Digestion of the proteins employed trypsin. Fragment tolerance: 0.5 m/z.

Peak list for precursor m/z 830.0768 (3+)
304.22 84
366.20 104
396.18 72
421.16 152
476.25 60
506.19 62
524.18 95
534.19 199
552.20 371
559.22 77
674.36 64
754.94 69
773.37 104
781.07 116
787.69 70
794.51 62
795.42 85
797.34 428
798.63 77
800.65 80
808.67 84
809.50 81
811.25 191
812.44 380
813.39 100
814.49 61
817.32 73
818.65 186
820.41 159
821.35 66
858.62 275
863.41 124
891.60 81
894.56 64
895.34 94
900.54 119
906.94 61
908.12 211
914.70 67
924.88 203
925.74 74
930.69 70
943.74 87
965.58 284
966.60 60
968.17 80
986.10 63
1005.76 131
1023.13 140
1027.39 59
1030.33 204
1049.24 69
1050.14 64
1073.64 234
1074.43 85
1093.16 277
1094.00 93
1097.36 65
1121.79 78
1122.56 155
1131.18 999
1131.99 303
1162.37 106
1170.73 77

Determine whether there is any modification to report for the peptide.
The answer is no.

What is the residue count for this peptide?
Residue count: 22.

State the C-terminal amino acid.
That is arginine (R).

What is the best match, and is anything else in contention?
VKDTDDVPMILVGNKSDLEDER 99%

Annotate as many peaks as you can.
304.22 (y2+) | 559.22 (b5+) | 674.36 (b6+) | 773.37 (b7+) | 797.34 (y21+++) | 858.62 (y15++) | 863.41 (y7+) | 908.12 (y16++) | 914.70 (b17++) | 965.58 (y17++) | 1023.13 (y18++) | 1073.64 (y19++) | 1093.16 (b20++) | 1131.18 (y20++) | 1162.37 (y10+)

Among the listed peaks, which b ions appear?
b5, b6, b7, b17 and b20.

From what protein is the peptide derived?
small monomeric GTPase (A0A8W8LJN0), residues 108 to 129 (other genes whose proteins hold it: 7).

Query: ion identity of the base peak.
What appears at m/z 1131.18 is y20++, namely the last 20 residues (DTDDVPMILVGNKSDLEDER), charge 2+.